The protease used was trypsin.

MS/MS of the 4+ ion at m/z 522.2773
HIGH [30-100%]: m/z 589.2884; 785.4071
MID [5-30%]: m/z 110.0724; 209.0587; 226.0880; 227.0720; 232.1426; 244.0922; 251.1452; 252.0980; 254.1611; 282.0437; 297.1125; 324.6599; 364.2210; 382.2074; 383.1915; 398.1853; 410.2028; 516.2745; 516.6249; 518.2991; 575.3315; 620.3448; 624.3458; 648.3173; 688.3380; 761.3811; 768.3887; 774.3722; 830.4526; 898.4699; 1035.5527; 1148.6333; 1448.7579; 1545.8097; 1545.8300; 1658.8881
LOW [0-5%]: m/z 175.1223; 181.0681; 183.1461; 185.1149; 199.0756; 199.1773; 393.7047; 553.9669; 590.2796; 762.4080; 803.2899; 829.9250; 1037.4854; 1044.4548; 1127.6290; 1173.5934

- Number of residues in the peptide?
  Residues: 18.

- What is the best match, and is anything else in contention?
  ENALLPNWLHLPVGYHGR
Reliability: confident

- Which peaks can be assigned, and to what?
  {"110.0724": "immonium H", "175.1223": "y1", "232.1426": "y2", "244.0922": "b2", "398.1853": "int PNW", "410.2028": "b4-H2O", "589.2884": "y5", "620.3448": "b6-H2O", "768.3887": "y7-NH3", "785.4071": "y7", "1035.5527": "y9", "1148.6333": "y10", "1448.7579": "y12", "1545.8097": "y13", "1658.8881": "y14"}

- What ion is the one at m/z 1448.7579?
  You are looking at y12 at m/z 1448.7579, which corresponds to the last 12 residues (NWLHLPVGYHGR), charge 1+.

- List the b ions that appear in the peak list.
  b2.

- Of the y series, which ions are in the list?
  y1, y2, y5, y7, y9, y10, y12, y13 and y14.

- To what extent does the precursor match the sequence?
  Calc. m/z 522.2800, error -5.1 ppm.